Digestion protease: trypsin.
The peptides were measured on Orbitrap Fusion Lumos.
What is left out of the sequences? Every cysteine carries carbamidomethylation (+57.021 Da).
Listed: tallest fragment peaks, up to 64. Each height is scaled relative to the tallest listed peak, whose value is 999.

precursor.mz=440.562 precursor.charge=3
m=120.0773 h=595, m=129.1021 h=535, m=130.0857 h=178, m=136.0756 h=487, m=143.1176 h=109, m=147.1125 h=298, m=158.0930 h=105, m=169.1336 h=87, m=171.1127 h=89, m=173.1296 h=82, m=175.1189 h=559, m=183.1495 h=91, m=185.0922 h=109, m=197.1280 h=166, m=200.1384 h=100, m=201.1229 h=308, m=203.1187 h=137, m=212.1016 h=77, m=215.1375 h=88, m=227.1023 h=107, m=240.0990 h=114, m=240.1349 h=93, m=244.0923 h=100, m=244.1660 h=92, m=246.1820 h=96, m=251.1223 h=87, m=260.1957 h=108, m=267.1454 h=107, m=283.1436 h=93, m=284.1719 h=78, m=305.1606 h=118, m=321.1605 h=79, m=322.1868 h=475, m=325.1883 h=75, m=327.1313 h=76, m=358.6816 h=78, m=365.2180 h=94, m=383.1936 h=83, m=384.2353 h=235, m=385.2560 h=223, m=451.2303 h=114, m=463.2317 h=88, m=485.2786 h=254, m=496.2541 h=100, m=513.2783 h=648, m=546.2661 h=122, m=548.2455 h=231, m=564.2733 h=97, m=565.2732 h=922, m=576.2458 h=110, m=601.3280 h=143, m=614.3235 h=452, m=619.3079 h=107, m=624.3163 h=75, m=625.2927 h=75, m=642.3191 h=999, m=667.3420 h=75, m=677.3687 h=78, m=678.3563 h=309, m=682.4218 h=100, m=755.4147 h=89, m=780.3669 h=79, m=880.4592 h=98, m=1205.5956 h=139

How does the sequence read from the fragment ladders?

For precursor m/z 440.562 and charge 3+: neutral mass 1318.664 Da.

y ladder (C-terminus first), start = water + proton (19.018):
y1 175.1189: +156.1011 = R
y2 322.1868: +147.0679 = F
y3 451.2303: +129.0435 = E
y4 565.2732: +114.0429 = N
y5 678.3563: +113.0831 = L/I
From the final y ion to the whole peptide (MH+): 641.32 = a stretch of undetermined residues

We read the b series from the N-terminus, starting from a proton (1.007):
b ion 384.2353: +383.2280 = a stretch of undetermined residues
b ion 513.2783: +129.0430 = E
b ion 642.3191: +129.0408 = E

From these steps alone: <383.2280>EELNEFR. Any L could be I.

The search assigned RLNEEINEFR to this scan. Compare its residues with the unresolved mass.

383.2280 Da is RLN, whose residues add up to 383.228.
The peptide's calculated mass is 1318.663 Da.

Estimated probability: 0.99
Ion assignments: y1-NH3 (158.0930) | y1 (175.1189) | int. NE (244.0923) | y4^2+ (283.1436) | y2-NH3 (305.1606) | y2 (322.1868) | b3 (384.2353) | y3 (451.2303) | b4-NH3 (496.2541) | b4 (513.2783) | y4-NH3 (548.2455) | b9-H2O^2+ (564.2733) | y4 (565.2732) | a5 (614.3235) | b5-H2O (624.3163) | b5-NH3 (625.2927) | b5 (642.3191) | y5 (678.3563)